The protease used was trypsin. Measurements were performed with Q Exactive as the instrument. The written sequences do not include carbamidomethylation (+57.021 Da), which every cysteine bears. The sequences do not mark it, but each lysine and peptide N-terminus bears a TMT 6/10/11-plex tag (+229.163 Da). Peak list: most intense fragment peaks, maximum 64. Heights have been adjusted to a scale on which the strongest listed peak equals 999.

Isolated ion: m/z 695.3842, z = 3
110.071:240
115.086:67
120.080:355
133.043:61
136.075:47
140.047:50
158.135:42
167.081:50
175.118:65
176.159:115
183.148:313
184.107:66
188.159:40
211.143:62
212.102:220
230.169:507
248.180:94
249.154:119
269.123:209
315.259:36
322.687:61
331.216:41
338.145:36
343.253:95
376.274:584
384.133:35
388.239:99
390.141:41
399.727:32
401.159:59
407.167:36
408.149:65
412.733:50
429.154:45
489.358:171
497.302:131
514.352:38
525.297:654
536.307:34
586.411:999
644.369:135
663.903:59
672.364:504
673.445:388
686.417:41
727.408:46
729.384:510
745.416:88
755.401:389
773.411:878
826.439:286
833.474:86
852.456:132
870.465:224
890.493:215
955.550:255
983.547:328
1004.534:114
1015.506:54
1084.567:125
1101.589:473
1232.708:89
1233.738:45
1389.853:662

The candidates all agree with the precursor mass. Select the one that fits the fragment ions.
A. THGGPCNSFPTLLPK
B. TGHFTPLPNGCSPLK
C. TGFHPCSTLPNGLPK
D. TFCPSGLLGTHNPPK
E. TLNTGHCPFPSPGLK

B
Match counts for b and y ions: 4 for A, 15 for B, 5 for C, 2 for D and 3 for E.

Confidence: high
Fragment annotation:
* 110.07 = imm. H
* 120.08 = imm. F
* 133.04 = imm. C(cam)
* 183.15 = PL-CO internal
* 184.11 = PN-CO internal
* 211.14 = PL internal
* 212.10 = PN internal
* 230.17 = cleaved tag
* 269.12 = PNG internal
* 331.22 = b1
* 376.27 = y1
* 388.24 = b2
* 429.15 = PNGC internal
* 489.36 = y2
* 497.30 = a3
* 525.30 = b3
* 586.41 = y3
* 644.37 = a4
* 672.36 = b4
* 673.45 = y4
* 745.42 = a5
* 755.40 = b5-H2O
* 773.41 = b5
* 833.47 = y5
* 852.46 = b6-H2O
* 870.47 = b6
* 890.49 = y6
* 955.55 = a7
* 983.55 = b7
* 1004.53 = y7
* 1084.57 = y8-NH3
* 1101.59 = y8